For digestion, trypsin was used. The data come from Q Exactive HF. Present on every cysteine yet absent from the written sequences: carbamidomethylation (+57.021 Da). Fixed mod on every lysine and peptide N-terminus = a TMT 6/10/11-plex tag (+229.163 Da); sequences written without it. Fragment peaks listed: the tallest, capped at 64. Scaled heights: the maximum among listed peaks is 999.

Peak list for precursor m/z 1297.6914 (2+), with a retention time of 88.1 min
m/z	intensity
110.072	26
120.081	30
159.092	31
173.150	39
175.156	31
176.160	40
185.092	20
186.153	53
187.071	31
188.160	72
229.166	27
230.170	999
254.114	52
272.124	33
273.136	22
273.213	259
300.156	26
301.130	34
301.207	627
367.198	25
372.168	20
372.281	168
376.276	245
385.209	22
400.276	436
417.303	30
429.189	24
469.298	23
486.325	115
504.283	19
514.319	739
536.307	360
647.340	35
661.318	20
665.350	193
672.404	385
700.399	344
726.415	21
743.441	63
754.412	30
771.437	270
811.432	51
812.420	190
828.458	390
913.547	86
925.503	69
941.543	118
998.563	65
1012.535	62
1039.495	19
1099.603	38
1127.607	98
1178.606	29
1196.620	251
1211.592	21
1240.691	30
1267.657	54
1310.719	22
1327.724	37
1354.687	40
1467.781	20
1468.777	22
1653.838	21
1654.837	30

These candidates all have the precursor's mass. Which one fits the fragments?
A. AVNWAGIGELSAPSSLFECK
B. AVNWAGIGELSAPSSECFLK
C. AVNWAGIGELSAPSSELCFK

Answer: A, AVNWAGIGELSAPSSLFECK. Ion matches (b and y): 22 for A, 19 for B and 19 for C.

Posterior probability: 99%
Interpreted peaks:
120.081 → imm. F
159.092 → imm. W
185.092 → internal PS
187.071 → internal GE
230.170 → whole tag
254.114 → internal PSS-H2O
272.124 → internal PSS
273.136 → internal NW-CO
273.213 → a1
300.156 → internal IGE
301.130 → internal NW
301.207 → b1
372.168 → internal NWA
372.281 → a2
376.276 → y1
385.209 → internal PSSL
400.276 → b2
429.189 → internal NWAG
486.325 → a3
514.319 → b3
536.307 → y2
647.340 → y3-H2O
661.318 → internal PSSLFE
665.350 → y3
672.404 → a4
700.399 → b4
743.441 → a5
754.412 → b5-NH3
771.437 → b5
811.432 → b6-NH3
812.420 → y4
828.458 → b6
913.547 → a7
925.503 → y5
941.543 → b7
998.563 → b8
1012.535 → y6
1127.607 → b9
1178.606 → y8-H2O
1196.620 → y8
1240.691 → b10
1267.657 → y9
1327.724 → b11
1354.687 → y10
1467.781 → y11
1468.777 → y11 isotope
1653.838 → y13
1654.837 → y13 isotope